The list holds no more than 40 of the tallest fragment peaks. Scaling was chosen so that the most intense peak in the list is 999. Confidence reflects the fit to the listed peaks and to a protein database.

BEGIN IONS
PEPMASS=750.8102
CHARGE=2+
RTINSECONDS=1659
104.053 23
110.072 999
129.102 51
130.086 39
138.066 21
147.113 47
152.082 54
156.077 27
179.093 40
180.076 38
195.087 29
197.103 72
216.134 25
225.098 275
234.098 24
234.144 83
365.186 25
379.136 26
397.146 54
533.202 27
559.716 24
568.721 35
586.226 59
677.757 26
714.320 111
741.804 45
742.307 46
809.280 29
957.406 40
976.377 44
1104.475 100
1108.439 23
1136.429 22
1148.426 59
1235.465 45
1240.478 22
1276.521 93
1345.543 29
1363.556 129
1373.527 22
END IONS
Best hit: HSGDFGADAQGAMSK with a sodium ion in place of a proton (+21.982 Da) (unlocalised) (confidence 90%)
Taxon: Mus musculus
Matched peaks: 147.113 is y1, 234.144 is y2, 365.186 is y3, 957.406 is y10, 1104.475 is y11, 1276.521 is y13, 1363.556 is y14, 225.098 is b2, 397.146 is b4, 809.280 is b8, 533.202 is b11++, 1136.429 is b12, 568.721 is b12++, 677.757 is b14++, 129.102 is y1-H2O, 130.086 is y1-NH3, 216.134 is y2-H2O, 1345.543 is y14-H2O, 379.136 is b4-H2O, 559.716 is b12-H2O++, 197.103 is a2, 1108.439 is a12, 741.804 is precursor-H2O++, 104.053 is imm M, 110.072 is imm H, 742.307 is precursor-H2O++ 13C

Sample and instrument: This sample is of Mus musculus origin. The sample: strain: mdxmTR; material: skeletal muscle. enzyme=trypsin. Tandem mass spectra were obtained on Q Exactive.